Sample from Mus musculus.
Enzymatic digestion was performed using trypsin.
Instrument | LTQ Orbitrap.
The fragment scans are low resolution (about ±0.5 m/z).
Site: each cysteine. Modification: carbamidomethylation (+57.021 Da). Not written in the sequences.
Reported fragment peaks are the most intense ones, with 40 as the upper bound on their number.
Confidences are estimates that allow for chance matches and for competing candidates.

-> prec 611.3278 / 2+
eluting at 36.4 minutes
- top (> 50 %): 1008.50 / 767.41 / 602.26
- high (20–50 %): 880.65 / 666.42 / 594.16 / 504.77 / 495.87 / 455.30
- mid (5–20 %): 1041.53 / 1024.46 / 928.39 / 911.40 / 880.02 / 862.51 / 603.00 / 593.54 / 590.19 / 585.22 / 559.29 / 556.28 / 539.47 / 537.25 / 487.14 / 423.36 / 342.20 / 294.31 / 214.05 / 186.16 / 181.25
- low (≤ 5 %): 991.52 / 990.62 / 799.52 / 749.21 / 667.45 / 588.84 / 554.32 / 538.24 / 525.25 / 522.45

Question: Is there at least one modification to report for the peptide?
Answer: Yes. Mods: a heavy SILAC label on R10.

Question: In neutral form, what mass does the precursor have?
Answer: With 1.00728 as the proton mass, (m/z − 1.00728) × 2 = 1220.641 Da.

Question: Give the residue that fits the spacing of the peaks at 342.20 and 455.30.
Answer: A residue mass of 113.08, that of leucine or isoleucine (L/I), matches the observed gap of 113.10.

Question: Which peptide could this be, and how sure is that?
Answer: NVQLTENEIR[Label:13C(6)] (secure, 99%)

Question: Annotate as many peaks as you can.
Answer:
y1	181.25
y2	294.31
y3	423.36
y4	537.25
y5	666.42
y6	767.41
y7	880.65
y8	1008.50
y8++	504.77
y9++	554.32
b2	214.05
b3	342.20
b4	455.30
b5	556.28
b7	799.52
b8	928.39
b9	1041.53
y7-H2O	862.51
y8-H2O	990.62
y8-NH3	991.52
y8-H2O++	495.87
b5-NH3	539.47
b8-NH3	911.40
b9-NH3	1024.46
a2	186.16
parent-H2O++	602.26